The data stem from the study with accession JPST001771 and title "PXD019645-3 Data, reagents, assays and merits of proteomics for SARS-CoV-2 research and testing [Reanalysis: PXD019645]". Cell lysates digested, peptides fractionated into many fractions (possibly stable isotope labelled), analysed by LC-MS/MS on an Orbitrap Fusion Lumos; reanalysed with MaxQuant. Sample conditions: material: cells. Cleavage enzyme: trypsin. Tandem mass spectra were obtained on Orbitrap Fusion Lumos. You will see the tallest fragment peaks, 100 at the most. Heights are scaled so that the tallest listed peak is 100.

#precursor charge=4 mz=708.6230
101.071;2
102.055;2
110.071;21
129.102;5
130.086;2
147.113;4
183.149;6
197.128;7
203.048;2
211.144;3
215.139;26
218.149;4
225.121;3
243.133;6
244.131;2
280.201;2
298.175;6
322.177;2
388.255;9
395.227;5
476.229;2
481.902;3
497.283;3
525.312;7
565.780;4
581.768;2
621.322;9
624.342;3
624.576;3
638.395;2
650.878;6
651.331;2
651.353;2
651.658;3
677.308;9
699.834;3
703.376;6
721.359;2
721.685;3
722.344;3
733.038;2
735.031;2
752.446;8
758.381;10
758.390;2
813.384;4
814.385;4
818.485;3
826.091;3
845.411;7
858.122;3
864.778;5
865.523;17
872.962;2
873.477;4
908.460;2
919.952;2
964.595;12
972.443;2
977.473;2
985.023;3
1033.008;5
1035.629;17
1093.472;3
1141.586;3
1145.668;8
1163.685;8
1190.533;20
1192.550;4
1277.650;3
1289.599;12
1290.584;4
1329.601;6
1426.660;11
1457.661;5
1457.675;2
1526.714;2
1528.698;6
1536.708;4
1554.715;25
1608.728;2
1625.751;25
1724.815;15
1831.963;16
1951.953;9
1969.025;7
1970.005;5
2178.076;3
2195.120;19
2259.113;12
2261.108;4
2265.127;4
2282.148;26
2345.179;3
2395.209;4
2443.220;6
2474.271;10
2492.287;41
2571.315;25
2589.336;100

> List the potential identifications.
#1 ELPPISPEHSSEEVHQAVLNLHGIAK	0.99

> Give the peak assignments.
147.113 is y1; 218.149 is y2; 388.255 is y4; 525.312 is y5; 638.395 is y6; 752.446 is y7; 865.523 is y8; 964.595 is y9; 1035.629 is y10; 1163.685 is y11; 650.878 is y12++; 872.962 is y16++; 1831.963 is y17; 1969.025 is y18; 985.023 is y18++; 2195.120 is y20; 2282.148 is y21; 1141.586 is y21++; 2395.209 is y22; 2492.287 is y23; 2589.336 is y24; 243.133 is b2; 129.102 is y1-H2O; 130.086 is y1-NH3; 2178.076 is y20-NH3; 2265.127 is y21-NH3; 2474.271 is y23-H2O; 2571.315 is y24-H2O; 225.121 is b2-H2O; 322.177 is b3-H2O; 102.055 is a1; 215.139 is a2; 183.149 is LP-CO internal; 211.144 is LP internal; 298.175 is PIS internal; 395.227 is PPIS internal; 621.322 is PPISPE internal; 101.071 is imm Q; 110.071 is imm H

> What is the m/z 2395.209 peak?
Assignment for m/z 2395.209: y22, i.e. the last 22 residues (ISPEHSSEEVHQAVLNLHGIAK), charge 1+.